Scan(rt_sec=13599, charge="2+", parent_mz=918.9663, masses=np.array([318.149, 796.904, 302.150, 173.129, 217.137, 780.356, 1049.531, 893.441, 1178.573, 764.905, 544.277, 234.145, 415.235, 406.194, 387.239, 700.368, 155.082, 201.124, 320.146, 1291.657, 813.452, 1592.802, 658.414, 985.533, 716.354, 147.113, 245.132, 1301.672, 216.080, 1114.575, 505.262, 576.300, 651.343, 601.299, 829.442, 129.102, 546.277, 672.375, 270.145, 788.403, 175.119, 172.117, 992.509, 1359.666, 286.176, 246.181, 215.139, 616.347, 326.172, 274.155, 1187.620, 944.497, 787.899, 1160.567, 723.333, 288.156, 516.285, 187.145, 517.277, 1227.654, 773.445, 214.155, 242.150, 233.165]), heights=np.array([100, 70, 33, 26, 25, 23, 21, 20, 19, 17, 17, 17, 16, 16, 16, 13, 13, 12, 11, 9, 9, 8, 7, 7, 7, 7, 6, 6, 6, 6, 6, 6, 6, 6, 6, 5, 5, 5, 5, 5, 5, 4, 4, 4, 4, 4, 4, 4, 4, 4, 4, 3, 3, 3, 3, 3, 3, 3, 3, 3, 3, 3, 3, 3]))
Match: MIPGFIEGVIGM(ox)AVGDSK
Match probability: 99%
Chemical formula: C81H133N19O25S2
Mass error: +1.0 ppm
Intensity explained: 73%
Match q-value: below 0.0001
Assigned peaks: y1-H2O (129.102), y1 (147.113), internal PG (155.082), a2 (217.137), y2 (234.145), b2 (245.132), internal PGF (302.150), internal IGM(ox) (318.149), y4 (406.194), internal IPGF (415.235), y5 (505.262), internal PGFIE (544.277), b5 (546.277), y6 (576.300), internal PGFIEG (601.299), y8-CH4SO (716.354), y7 (723.333), y16-CH4SO++ (764.905), y8 (780.356), y16-H2O++ (787.899), b7 (788.403), y16++ (796.904), y9-CH4SO (829.442), y9 (893.441), b9 (944.497), y11-CH4SO (985.533), y10 (992.509), y11 (1049.531), y12-CH4SO (1114.575), y12-H2O (1160.567), y12 (1178.573), y13-CH4SO (1227.654), y13 (1291.657), y16 (1592.802)

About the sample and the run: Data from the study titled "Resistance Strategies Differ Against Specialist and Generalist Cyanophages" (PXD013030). Sample details: organism: Synechococcus; treatment: cyanophage infection. Proteolysis: trypsin. For these measurements the instrument was Q Exactive and fragmentation was done by HCD.